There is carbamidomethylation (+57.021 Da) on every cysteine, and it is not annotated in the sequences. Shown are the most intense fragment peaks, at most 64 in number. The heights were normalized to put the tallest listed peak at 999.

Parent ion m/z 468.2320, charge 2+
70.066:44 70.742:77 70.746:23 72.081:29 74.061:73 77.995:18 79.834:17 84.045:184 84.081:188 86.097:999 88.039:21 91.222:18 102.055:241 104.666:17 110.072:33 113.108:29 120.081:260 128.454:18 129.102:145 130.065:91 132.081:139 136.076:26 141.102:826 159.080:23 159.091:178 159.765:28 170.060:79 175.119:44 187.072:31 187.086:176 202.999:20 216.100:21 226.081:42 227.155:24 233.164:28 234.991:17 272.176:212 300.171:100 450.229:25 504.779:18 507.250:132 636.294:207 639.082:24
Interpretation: LWEGSTSR (prob. 98%)
Monoisotopic mass: 934.4508 Da | Intensity explained: 48% | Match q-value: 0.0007 | Source protein: Interleukin-18-binding protein (IL18BP, O95998) | Species: Homo sapiens | Neutral mass: 934.449 Da | Order taken from the database: L1-W2, S5-S7
Assignments:
m/z 175.12: y1
m/z 450.23: y4
m/z 507.25: y5
m/z 636.29: y6
m/z 300.17: b2
m/z 272.18: a2
m/z 74.06: imm(T)
m/z 84.05: imm(E-H2O)
m/z 86.10: imm(L/I)
m/z 102.06: imm(E)
m/z 159.09: imm(W)

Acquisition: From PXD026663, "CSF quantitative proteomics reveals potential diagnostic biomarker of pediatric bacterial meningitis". The specimen is from Homo sapiens. Conditions of this sample: material: cerebrospinal fluid. The digestion used trypsin. Tandem mass spectra were obtained on Q Exactive. Processing: isotope clusters collapsed and converted to charge 1; other peaks left as measured.